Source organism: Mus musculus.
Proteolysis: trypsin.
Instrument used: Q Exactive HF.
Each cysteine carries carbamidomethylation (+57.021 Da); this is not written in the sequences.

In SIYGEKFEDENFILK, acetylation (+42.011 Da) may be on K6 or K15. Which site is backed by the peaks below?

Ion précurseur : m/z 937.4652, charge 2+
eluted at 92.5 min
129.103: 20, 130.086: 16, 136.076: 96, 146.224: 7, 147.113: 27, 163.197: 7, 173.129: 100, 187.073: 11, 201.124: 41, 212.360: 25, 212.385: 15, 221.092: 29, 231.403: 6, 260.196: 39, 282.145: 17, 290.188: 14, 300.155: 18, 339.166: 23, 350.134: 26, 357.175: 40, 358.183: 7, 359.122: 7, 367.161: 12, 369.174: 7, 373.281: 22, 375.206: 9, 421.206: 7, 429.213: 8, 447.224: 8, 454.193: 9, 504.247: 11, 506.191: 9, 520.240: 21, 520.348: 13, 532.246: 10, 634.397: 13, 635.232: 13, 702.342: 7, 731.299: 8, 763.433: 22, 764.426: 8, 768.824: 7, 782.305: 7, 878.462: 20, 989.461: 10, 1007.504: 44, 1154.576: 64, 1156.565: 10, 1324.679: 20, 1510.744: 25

On the basis of y2 at 260.196, y8 at 1007.504 and y9 at 1154.576, the site that fits is K6, not K15. The residue carrying it is K6: SIYGEK(+42.01)FEDENFILK.

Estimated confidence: 99%
Explained peaks: 147.113: y1; 260.196: y2; 373.281: y3; 520.348: y4; 634.397: y5; 763.433: y6; 878.462: y7; 1007.504: y8; 1154.576: y9; 1324.679: y10; 1510.744: y12; 201.124: b2; 421.206: b4; 129.103: y1-H2O; 130.086: y1-NH3; 532.246: b5-H2O; 702.342: b6-H2O; 173.129: a2; 187.073: int. GE; 221.092: int. YG; 282.145: int. EK(+42.01)-H2O; 300.155: int. EK(+42.01); 339.166: int. GEK(+42.01)-H2O; 350.134: int. YGE; 357.175: int. GEK(+42.01); 359.122: int. DEN; 429.213: int. EK(+42.01)F-H2O; 447.224: int. EK(+42.01)F; 504.247: int. GEK(+42.01)F; 506.191: int. DENF; 520.240: int. YGEK(+42.01); 136.076: immonium Y